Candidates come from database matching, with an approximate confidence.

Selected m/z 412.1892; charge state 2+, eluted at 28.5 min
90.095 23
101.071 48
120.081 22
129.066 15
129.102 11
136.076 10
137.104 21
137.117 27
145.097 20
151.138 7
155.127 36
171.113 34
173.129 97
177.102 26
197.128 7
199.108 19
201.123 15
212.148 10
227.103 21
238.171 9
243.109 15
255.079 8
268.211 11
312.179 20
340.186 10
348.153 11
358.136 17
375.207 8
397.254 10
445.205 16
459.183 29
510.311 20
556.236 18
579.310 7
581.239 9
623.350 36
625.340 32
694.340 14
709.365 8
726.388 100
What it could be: none found
Neutral mass: 822.364 Da

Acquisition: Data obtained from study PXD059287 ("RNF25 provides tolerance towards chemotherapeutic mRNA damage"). The sample analysed here came from Homo sapiens. Experimental condition: strain: HAP1; material: cells; dose: 5 µM; time: 4 hours; extract: diGly (ubiquitin remnant) peptide enrichment. Proteins were digested with trypsin. Instrument = Q Exactive Plus; fragmentation = HCD.